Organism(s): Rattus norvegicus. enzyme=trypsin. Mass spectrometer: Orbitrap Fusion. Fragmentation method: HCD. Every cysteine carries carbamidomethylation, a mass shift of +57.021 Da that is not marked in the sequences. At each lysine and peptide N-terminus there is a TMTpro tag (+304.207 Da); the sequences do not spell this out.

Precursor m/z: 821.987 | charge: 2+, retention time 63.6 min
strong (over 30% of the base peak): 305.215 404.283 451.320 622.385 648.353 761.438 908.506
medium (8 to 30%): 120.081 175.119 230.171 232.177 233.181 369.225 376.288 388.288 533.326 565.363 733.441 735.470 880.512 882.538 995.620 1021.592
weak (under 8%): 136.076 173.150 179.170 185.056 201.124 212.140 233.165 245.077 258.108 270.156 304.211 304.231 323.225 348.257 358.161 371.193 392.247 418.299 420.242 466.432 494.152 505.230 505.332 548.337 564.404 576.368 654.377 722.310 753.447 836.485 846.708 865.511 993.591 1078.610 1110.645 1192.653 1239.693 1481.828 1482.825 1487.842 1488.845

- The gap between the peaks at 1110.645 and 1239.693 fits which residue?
  Subtraction gives 129.048, which matches the residue mass of glutamate (E) (129.043).

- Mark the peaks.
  {"y1": 451.32, "y2": 565.36, "y3": 622.39, "y4": 735.47, "y5": 882.54, "y6": 995.62, "y7": 1110.65, "y8": 1239.69, "b1": 404.28, "b2": 533.33, "b3": 648.35, "b4": 761.44, "b5": 908.51, "b6": 1021.59, "b7": 1078.61, "b8": 1192.65, "y2-NH3": 548.34, "y5-NH3": 865.51, "a1": 376.29, "a2": 505.33, "a4": 733.44, "a5": 880.51, "a6": 993.59, "int. ED": 245.08, "int. EDL": 358.16, "int. EDLF": 505.23, "imm F": 120.08, "whole tag": 305.22}

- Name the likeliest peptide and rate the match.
  VEDLFIGNK - 0.99